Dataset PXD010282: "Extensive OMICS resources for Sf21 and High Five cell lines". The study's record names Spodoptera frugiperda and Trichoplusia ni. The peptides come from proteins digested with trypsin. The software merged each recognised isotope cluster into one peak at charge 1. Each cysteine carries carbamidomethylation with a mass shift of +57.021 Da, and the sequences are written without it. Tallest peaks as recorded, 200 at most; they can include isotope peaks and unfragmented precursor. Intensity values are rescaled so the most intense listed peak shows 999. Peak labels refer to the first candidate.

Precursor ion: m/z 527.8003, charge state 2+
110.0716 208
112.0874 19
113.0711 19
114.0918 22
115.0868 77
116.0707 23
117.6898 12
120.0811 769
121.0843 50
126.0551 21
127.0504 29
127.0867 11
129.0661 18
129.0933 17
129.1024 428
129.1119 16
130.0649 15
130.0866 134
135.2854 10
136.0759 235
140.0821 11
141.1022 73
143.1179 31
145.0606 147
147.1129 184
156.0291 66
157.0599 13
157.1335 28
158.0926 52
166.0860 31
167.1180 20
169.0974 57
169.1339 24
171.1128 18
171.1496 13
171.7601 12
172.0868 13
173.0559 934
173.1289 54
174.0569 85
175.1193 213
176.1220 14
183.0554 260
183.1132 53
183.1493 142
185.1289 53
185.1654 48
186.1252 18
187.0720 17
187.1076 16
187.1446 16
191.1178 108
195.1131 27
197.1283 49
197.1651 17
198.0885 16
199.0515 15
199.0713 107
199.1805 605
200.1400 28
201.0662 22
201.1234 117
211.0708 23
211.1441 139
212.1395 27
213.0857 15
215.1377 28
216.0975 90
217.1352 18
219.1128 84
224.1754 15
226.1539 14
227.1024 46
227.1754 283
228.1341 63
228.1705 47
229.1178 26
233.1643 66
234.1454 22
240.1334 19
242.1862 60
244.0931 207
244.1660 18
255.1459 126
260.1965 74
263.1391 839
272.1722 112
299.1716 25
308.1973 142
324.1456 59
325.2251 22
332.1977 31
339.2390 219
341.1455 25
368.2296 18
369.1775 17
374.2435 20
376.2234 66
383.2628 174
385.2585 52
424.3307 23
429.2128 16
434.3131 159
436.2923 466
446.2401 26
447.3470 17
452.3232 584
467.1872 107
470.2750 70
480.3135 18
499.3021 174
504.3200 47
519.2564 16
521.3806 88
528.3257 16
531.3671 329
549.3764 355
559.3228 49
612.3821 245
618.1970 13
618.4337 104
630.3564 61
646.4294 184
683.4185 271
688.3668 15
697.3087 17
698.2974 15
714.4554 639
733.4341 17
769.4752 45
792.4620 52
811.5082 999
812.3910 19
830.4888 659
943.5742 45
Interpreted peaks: y1+ = 166.0860 | y2+ = 263.1391 | y3+ = 376.2234 | y4+ = 504.3200 | y6+ = 714.4554 | y7+ = 811.5082 | b2+ = 173.0559 | b3+ = 244.0931 | b4+ = 341.1455 | b8+ = 792.4620 | a2+ = 145.0606 | a3+ = 216.0975 | int. PPI = 308.1973 | int. PIK = 339.2390 | int. PPIK = 436.2923 | int. PIKL = 452.3232 | int. PPIKL = 549.3764 | int. PPIKLP = 646.4294 | Imm-F = 120.0811 | Imm-F 13C = 121.0843 | b2+ 13C = 174.0569
First choice: DGAPPIKLPF
Est. probability: 99%
Other contenders: nothing close
Mods: none
Calculated monoisotopic mass: 1053.5859 Da
Mass error: +0.2 ppm
Explained intensity: 45%
Bond coverage: 7 of 9
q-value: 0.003